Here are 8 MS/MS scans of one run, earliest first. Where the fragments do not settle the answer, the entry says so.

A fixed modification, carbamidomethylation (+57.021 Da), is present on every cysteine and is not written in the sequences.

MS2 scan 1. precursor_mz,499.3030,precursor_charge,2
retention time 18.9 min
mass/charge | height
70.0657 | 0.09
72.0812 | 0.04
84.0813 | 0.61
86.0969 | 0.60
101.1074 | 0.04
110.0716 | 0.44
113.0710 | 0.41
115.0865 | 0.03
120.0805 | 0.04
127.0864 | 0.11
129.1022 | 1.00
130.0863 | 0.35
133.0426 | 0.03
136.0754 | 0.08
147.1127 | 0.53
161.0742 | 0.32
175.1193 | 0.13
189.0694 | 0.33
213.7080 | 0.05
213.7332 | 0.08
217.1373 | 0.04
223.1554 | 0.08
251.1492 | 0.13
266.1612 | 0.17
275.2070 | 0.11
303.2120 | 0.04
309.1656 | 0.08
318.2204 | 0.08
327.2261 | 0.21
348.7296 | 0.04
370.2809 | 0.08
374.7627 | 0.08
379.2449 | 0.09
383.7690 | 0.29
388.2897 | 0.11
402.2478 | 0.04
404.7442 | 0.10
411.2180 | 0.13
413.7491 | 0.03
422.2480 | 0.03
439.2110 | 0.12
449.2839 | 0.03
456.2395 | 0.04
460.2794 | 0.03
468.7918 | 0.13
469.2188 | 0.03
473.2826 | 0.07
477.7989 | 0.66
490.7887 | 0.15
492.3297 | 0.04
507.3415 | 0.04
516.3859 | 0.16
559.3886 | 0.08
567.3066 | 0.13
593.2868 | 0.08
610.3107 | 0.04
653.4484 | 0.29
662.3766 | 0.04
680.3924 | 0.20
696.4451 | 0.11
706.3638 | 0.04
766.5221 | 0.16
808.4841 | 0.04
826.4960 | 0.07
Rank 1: [+43.0058]-GMLHKLKK, 0.65; else GMLHK[+43.0058]LKK, 0.05
Marked peaks (top candidate):
- 129.1022: y1-H2O
- 84.0813: imm K-NH3
- 86.0969: imm L/I
- 147.1127: y1
- 110.0716: imm H
- 130.0863: y1-NH3
- 383.7690: y6++
- 653.4484: y5
- 327.2261: y5++
- 766.5221: y6
- 516.3859: y4
- 490.7887: p-NH3++
- 275.2070: y2
- 388.2897: y3
- 379.2449: int(LHK)
- 370.2809: y3-H2O
- 593.2868: b5-NH3
- 610.3107: b5
- 507.3415: int(HKLK)
- 492.3297: int(LHKL)
- 706.3638: b6-NH3
- 101.1074: imm K
- 449.2839: y7++

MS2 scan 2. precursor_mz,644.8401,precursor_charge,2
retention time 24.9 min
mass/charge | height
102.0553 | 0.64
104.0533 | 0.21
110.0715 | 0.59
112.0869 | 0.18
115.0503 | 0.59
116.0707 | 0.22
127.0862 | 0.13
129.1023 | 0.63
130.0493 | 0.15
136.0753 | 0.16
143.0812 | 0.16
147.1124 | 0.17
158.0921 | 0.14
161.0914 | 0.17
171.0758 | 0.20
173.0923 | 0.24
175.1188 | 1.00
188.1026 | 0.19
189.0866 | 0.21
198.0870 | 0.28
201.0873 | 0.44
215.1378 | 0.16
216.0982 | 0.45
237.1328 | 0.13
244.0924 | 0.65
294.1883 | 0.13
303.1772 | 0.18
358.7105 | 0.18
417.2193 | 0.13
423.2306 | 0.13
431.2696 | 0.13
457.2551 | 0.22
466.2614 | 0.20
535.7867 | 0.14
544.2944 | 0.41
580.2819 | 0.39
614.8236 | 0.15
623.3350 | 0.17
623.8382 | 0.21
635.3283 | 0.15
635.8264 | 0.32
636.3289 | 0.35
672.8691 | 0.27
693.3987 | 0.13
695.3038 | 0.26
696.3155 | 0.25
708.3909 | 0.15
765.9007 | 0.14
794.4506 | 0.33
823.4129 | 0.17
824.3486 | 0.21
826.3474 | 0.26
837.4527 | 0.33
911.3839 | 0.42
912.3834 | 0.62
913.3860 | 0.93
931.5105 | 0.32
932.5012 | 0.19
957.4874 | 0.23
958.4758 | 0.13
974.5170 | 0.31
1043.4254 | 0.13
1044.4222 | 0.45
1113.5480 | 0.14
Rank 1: not identified

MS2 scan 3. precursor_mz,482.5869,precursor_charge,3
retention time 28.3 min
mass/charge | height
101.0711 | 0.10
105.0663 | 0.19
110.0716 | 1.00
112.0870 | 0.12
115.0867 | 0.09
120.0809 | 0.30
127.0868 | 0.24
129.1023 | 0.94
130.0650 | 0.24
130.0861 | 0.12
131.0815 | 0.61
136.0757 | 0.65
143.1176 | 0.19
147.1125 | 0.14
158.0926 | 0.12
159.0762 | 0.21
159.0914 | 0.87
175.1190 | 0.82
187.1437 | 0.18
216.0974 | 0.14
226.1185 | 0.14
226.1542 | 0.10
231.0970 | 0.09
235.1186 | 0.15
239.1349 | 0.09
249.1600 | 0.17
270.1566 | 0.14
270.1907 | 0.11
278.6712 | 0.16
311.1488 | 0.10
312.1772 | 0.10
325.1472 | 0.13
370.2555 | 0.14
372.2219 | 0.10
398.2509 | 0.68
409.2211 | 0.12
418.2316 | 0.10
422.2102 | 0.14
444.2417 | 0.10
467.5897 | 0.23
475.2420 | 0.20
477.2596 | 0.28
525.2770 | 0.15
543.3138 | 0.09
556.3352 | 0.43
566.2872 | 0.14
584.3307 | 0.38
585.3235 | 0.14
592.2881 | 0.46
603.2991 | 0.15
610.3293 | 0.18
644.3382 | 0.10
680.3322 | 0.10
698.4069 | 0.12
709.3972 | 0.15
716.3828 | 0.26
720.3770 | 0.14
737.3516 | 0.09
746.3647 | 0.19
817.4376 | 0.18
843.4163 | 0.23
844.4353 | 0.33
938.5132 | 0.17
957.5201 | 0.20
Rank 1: IYTETQVYKGSR selected as M+1, 0.65
Marked peaks:
- 175.1190: y1
- 136.0757: imm Y
- 610.3293: y5
- 249.1600: a2
- 938.5132: y8
- 709.3972: y6
- 525.2770: y9-H2O++
- 112.0870: imm R-NH3
- 158.0926: y1-NH3
- 101.0711: imm Q

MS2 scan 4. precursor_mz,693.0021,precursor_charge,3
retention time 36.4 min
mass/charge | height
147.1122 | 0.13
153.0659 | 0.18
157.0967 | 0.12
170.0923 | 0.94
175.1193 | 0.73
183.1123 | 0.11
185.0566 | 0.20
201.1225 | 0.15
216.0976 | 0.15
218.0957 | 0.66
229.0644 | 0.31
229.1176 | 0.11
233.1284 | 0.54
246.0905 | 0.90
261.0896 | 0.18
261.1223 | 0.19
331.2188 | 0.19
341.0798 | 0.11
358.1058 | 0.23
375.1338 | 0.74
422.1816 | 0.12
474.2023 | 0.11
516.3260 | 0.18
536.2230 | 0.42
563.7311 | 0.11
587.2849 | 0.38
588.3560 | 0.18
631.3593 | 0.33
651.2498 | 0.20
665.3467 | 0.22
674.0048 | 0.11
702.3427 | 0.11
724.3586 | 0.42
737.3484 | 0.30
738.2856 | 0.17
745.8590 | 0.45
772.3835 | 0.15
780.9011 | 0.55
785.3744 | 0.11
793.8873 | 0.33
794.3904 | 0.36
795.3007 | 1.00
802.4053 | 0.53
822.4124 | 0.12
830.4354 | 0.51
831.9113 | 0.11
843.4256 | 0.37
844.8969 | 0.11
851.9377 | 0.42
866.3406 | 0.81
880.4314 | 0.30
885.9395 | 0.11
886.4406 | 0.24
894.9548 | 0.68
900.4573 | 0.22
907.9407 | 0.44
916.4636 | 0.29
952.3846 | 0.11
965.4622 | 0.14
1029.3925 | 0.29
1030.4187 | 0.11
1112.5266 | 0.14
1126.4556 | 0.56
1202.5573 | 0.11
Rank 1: NMEVISNVSYHGDK[+43.0058]ERR, 0.80
Marked peaks:
- 246.0905: b2
- 375.1338: b3
- 175.1193: y1
- 218.0957: a2
- 802.4053: y13++
- 745.8590: y12++
- 907.9407: y15-NH3++
- 851.9377: y14++
- 587.2849: b5
- 843.4256: y14-NH3++
- 794.3904: y13-NH3++ isotope
- 793.8873: y13-NH3++
- 631.3593: y4
- 229.0644: b2-NH3
- 737.3484: y12-NH3++
- 916.4636: y15++
- 358.1058: b3-NH3
- 331.2188: y2
- 702.3427: y11++
- 474.2023: b4

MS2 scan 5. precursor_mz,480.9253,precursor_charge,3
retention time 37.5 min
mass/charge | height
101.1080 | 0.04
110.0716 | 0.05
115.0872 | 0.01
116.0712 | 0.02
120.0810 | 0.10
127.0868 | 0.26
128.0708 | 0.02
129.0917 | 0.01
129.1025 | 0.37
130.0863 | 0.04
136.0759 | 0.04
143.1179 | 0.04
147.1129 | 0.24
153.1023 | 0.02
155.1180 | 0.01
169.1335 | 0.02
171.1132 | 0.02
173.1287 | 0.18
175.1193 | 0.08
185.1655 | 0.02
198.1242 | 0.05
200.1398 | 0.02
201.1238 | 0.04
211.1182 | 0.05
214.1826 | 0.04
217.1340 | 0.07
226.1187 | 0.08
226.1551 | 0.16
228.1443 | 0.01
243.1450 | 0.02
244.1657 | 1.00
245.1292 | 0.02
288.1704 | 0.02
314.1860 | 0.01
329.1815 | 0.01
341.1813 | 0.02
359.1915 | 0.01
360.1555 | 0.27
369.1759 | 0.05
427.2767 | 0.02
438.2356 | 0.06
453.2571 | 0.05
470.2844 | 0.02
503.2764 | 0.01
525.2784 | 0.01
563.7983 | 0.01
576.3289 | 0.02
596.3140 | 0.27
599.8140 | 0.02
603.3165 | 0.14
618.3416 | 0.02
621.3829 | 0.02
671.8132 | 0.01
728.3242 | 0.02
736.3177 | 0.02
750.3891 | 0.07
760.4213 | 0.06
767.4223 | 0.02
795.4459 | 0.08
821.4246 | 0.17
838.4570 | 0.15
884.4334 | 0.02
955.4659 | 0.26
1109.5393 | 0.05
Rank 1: AK[+43.0058]ARPVGDPFDPK, 0.60; else [+43.0058]-AKARPVGDPFDPK, 0.25
Organism: Dreissena polymorpha
Marked peaks (top candidate):
- 244.1657: y2
- 129.1025: y1-H2O
- 360.1555: int(DPF)
- 147.1129: y1
- 821.4246: b8-NH3
- 226.1551: y2-H2O
- 838.4570: b8
- 603.3165: y5
- 120.0810: imm F
- 226.1187: b2-NH3
- 217.1340: int(PF-CO)
- 369.1759: int(PVGD)
- 453.2571: b4-NH3
- 130.0863: y1-NH3
- 101.1080: imm K
- 243.1450: b2
- 599.8140: y11++
- 341.1813: y3-H2O
- 245.1292: int(PF)
- 470.2844: b4
- 359.1915: y3
- 314.1860: b3
- 228.1443: int(AR)

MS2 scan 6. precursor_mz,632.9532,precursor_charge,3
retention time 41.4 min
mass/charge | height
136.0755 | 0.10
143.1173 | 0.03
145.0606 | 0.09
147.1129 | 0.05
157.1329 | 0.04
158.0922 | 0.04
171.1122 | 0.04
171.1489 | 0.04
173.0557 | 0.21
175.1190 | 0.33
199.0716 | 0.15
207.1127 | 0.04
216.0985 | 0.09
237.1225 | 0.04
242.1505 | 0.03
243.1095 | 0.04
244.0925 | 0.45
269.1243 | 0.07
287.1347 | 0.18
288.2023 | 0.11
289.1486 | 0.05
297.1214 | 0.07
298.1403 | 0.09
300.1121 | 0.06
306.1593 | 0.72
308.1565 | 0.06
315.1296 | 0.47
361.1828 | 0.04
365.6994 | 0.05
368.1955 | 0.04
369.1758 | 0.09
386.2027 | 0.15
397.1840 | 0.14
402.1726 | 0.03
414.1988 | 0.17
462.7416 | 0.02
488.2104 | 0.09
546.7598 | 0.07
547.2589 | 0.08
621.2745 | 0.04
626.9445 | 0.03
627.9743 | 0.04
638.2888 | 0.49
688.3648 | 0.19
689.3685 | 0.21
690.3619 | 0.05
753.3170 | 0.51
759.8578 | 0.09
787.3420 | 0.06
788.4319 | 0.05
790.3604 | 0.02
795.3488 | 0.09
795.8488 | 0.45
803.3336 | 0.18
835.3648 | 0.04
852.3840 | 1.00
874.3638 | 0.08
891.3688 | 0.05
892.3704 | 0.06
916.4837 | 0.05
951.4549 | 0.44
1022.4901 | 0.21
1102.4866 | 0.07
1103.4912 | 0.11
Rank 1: CRELEDALDSERDMR selected as M+2, 0.85
Molecular formula: C73H123N25O30S2
Bond coverage: 6 of 14
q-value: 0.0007
Organism: Dreissena polymorpha
Order taken from the database: C1-D6, L8-D9, S10-E11, R12-D13
Marked peaks:
- 306.1593: y2
- 795.8488: b13++ isotope
- 175.1190: y1
- 803.3336: b6
- 397.1840: y6++
- 1103.4912: b9 isotope
- 795.3488: b13++
- 488.2104: int(DSER)
- 547.2589: y9++ isotope
- 874.3638: b7
- 1102.4866: b9
- 546.7598: y9++
- 892.3704: y7-NH3 isotope
- 300.1121: b2-NH3
- 891.3688: y7-NH3
- 289.1486: y4++
- 158.0922: y1-NH3
- 402.1726: b6++

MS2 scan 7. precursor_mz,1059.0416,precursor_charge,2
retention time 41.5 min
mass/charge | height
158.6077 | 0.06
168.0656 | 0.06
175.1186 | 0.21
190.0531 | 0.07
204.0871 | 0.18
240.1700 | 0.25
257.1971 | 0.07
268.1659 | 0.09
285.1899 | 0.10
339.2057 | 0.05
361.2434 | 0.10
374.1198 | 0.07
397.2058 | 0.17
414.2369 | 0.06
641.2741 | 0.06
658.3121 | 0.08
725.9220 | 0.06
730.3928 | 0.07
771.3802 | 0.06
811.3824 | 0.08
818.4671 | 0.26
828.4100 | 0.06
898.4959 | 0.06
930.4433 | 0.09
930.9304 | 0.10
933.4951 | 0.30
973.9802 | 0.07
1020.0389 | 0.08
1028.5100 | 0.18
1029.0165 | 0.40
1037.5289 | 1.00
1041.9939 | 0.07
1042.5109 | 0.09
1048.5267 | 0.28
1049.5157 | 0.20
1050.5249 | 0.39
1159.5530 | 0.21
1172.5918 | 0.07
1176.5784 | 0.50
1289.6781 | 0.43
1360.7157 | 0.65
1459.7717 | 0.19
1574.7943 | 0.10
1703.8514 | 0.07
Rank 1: K[+43.0058]LEEDVAIQDDSNQKLTK, 0.75; else [+43.0058]-KLEEDVAIQDDSNQKLTK, 0.15
Organism: Dreissena polymorpha
Marked peaks (top candidate):
- 1360.7157: y12
- 1176.5784: y10
- 1289.6781: y11
- 1050.5249: p-NH3++
- 933.4951: y8
- 1048.5267: y9
- 818.4671: y7
- 1159.5530: y10-NH3
- 1459.7717: y13
- 397.2058: b3-NH3
- 1574.7943: y14
- 285.1899: b2
- 361.2434: y3
- 268.1659: b2-NH3
- 811.3824: b7-NH3
- 658.3121: b5
- 374.1198: int(EED)
- 257.1971: a2
- 1703.8514: y15
- 730.3928: y13++
- 414.2369: b3
- 828.4100: b7
- 641.2741: b5-NH3

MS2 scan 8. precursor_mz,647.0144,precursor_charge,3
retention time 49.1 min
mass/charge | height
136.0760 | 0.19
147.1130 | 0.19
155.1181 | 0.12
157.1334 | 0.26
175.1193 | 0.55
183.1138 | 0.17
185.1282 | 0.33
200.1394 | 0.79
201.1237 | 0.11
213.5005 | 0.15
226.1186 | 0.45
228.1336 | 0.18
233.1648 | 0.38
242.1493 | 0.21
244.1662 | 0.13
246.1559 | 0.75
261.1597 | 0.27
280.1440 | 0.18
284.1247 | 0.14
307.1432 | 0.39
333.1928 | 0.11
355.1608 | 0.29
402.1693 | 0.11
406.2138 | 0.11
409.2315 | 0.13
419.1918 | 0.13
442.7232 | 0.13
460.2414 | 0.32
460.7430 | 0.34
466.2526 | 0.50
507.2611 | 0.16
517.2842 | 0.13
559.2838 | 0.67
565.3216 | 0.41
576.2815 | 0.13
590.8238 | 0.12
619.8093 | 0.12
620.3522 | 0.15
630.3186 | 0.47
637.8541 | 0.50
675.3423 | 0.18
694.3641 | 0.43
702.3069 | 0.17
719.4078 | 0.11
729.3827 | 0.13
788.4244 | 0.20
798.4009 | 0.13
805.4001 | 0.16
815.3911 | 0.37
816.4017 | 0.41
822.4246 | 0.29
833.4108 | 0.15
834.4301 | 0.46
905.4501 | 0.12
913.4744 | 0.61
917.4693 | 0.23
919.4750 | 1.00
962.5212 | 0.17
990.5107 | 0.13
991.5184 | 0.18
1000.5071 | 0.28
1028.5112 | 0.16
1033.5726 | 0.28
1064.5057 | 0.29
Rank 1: LAIQLNEKDPSVAPTDAR selected as M+1, 0.85
Molecular formula: C83H140N24O29
Bond coverage: 8 of 17
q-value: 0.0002
Organism: Dreissena polymorpha
Order taken from the database: L1-A2, I3-K8, P10-S11, P14-D16
Marked peaks:
- 246.1559: y2
- 559.2838: y5
- 913.4744: y9
- 175.1193: y1
- 630.3186: y6
- 185.1282: b2
- 157.1334: a2
- 280.1440: y5++
- 1028.5112: y10
- 729.3827: y7
- 798.4009: y8-H2O

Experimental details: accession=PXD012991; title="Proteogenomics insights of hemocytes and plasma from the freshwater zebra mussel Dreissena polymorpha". The sample under study is from Dreissena polymorpha. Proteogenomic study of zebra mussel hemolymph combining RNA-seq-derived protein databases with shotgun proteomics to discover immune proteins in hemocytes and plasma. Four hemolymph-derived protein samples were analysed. Proteins were cut into peptides with trypsin. Analysis was carried out on Q Exactive.